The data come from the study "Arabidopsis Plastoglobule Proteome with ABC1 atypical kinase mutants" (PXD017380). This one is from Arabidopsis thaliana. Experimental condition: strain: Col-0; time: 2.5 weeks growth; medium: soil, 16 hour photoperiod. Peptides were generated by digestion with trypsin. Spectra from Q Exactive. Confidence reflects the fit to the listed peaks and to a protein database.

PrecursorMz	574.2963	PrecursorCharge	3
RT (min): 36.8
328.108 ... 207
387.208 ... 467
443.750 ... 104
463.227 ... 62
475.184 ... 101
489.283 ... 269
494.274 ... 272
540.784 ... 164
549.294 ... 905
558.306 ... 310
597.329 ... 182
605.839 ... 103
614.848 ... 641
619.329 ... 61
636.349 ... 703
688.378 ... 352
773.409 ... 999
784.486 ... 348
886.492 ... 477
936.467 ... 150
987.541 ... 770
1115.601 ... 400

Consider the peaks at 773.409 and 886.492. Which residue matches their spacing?
The spacing comes out at 113.083. That corresponds to leucine or isoleucine (L/I), residue mass 113.084.

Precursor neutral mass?
1719.867 Da, calculated as (m/z − 1.00728) × 3.

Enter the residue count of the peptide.
It contains 14 residues.

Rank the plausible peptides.
ESEFLQTLHFNSLR
Posterior probability: 0.99

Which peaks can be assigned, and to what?
y_6(2+) at 387.208; y_7(2+) at 443.750; b_4-H2O at 475.184; y_4 at 489.283; y_8(2+) at 494.274; y_9-H2O(2+) at 549.294; y_9(2+) at 558.306; y_10-H2O(2+) at 605.839; y_10(2+) at 614.848; y_5 at 636.349; y_11(2+) at 688.378; y_6 at 773.409; y_7 at 886.492; y_8 at 987.541; y_9 at 1115.601

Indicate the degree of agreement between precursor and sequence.
Theoretical m/z 574.2933; mass error +5.2 ppm.

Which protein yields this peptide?
ATP sulfurylase 1, chloroplastic (APS1, Q9LIK9), residues 108 to 121.